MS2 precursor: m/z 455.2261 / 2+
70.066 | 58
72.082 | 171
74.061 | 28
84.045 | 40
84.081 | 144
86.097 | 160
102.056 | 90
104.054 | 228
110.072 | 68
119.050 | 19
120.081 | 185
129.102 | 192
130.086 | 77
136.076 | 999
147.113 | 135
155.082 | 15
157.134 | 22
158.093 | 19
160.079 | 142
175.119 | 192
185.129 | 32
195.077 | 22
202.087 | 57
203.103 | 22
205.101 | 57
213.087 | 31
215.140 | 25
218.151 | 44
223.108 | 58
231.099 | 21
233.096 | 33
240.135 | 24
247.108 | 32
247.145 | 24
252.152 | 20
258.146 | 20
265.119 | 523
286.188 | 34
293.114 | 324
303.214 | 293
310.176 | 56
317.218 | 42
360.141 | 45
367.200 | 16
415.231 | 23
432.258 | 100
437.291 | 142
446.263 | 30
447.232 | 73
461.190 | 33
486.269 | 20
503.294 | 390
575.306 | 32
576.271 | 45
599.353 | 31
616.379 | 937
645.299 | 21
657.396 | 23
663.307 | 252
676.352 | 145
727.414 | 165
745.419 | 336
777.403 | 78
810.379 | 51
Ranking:
* VFSESGQR (very likely)
* MTTEEVAK at M+1 (long shot)
PTMs: none
Calculated monoisotopic mass: 908.4352 Da
Explained intensity: 15%
Bonds covered: 5 of 7
Fragment matches for the first candidate:
- 663.307: y6
- 175.119: y1
- 120.081: F immonium
- 72.082: V immonium
- 102.056: E immonium
- 447.232: y4
- 810.379: y7
- 576.271: y5
- 84.045: E-H2O immonium
- 247.145: b2
- 645.299: y6-H2O
- 158.093: y1-NH3

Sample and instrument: Sample details: organism: Treponema phagedenis; material: cell pellet. The proteins had been digested by trypsin. The instrument was Q Exactive.